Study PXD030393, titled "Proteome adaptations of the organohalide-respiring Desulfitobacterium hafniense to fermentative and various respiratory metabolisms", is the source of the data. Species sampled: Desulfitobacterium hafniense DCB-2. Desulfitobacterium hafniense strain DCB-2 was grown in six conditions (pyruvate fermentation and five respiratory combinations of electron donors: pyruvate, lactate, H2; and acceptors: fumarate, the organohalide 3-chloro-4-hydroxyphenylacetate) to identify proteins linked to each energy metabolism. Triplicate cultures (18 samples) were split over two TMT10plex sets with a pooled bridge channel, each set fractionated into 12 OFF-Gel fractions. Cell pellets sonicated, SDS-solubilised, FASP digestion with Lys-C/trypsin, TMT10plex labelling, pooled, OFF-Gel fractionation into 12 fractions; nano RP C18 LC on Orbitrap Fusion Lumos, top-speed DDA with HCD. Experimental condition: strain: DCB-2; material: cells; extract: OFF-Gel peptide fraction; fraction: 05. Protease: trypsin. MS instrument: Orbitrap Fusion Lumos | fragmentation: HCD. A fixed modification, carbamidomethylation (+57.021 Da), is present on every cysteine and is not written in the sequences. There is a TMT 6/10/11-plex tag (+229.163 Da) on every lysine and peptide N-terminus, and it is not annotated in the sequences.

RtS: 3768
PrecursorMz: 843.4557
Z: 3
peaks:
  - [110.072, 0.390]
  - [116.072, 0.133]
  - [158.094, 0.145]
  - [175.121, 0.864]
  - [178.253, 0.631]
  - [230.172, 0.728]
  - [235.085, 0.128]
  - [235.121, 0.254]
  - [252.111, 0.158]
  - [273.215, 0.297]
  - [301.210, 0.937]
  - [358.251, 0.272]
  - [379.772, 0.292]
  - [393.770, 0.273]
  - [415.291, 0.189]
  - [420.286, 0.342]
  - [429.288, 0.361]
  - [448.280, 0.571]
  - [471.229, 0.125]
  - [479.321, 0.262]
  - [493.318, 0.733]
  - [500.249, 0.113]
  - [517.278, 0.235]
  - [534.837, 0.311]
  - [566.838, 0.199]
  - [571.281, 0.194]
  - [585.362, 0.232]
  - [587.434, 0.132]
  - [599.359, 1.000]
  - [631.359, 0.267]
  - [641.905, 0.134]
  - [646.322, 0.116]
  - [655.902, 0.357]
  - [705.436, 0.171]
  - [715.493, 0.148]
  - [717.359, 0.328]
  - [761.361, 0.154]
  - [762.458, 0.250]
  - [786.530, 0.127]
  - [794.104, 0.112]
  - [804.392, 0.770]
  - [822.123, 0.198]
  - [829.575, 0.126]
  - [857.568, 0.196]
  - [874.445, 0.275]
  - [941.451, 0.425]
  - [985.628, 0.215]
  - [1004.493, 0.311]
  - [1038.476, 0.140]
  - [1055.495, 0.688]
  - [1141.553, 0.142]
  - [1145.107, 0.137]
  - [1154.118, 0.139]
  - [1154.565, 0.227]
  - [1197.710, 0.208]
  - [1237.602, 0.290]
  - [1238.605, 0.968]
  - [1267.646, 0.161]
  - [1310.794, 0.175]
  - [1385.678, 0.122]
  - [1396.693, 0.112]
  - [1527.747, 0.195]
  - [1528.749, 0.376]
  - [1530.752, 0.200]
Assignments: 110.072 [immonium H]; 158.094 [y1-NH3]; 175.121 [y1]; 230.172 [intact tag]; 252.111 [int NH]; 358.251 [b2²⁺]; 393.770 [b3²⁺]; 420.286 [b4-H2O²⁺]; 429.288 [b4²⁺]; 471.229 [y8²⁺]; 493.318 [b5²⁺]; 500.249 [y4-NH3]; 517.278 [y4]; 566.838 [b6²⁺]; 587.434 [b1]; 631.359 [b7²⁺]; 646.322 [y5]; 715.493 [b2]; 717.359 [y6]; 786.530 [b3]; 804.392 [y7]; 822.123 [precursor-CH4SO³⁺]; 829.575 [a4]; 857.568 [b4]; 941.451 [y8]; 985.628 [b5]; 1038.476 [y9-NH3]; 1055.495 [y9]; 1154.565 [y10]; 1197.710 [b7-CH4SO]; 1267.646 [y11]; 1310.794 [b8-CH4SO]; 1396.693 [y12]
Suggested sequence: KQAAQM(+15.99)ELVNHSAENLDR
Posterior probability: 0.99
Close rivals: nothing close
Modified residues: oxidation on M6
Elemental formula: C100[13C]8H180N30[15N]2O35S
Monoisotopic mass: 2527.3219 Da
Precursor mass error: +9.2 ppm
Intensity explained: 50%
Cleavages seen: 15 of 17
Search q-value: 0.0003
Protein match: Methyl-accepting chemotaxis sensory transducer (Dhaf_0686, B8FVW4)